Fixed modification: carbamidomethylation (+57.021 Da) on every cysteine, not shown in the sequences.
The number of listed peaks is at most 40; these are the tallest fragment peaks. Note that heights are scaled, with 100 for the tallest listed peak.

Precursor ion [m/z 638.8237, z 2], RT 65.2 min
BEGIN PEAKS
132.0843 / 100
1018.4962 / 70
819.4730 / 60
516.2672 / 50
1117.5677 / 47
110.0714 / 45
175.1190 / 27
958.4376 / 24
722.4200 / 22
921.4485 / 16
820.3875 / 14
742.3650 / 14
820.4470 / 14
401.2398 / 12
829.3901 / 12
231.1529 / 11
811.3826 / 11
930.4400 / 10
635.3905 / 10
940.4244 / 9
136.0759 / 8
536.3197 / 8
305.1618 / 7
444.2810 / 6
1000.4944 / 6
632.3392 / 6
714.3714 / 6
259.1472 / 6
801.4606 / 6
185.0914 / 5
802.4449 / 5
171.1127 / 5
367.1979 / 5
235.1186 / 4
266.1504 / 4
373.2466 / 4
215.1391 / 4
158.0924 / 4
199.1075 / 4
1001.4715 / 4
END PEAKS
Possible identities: {"(me2)-MVPTGMGASLER": 0.90}
Calculated mass: 1275.6315 Da; Backbone bonds with an ion: 6 of 11; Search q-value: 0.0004; Organism: Mus musculus; Residues the ladder does not order: G5-M6, G7-E11
Peaks accounted for: 132.0843 is a1; 1018.4962 is y10; 1117.5677 is y11; 175.1190 is y1; 921.4485 is y9; 820.3875 is y8; 231.1529 is a2; 1000.4944 is y10-H2O; 632.3392 is y6; 259.1472 is b2; 171.1127 is internal PT-CO; 158.0924 is y1-NH3; 199.1075 is internal PT; 1001.4715 is y10-NH3

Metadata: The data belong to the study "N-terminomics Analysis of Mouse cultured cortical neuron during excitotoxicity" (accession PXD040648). This one is from Mus musculus. The study asks which neuronal proteins are proteolytically processed during glutamate-induced excitotoxicity, using N-terminomics (TAILS) on cultured mouse cortical neurons. Untreated neurons and neurons treated with 100 µM glutamate, with or without 20 µM calpeptin, for 30 or 240 min were differentially dimethyl-labelled and combined 1:1, in three biological replicates. These runs appear to be fractions of a calpeptin plus glutamate, 240 min, replicate 3 mix. Experimental condition: strain: C57BL/6; material: primary cortical neurons (embryonic, 7 days in vitro); medium: neurobasal medium with B27; extract: N-terminal peptide enrichment (TAILS); fraction: fraction 2. Proteins were cut into peptides with trypsin. Instrument used: LTQ Orbitrap. Fragmentation used: HCD.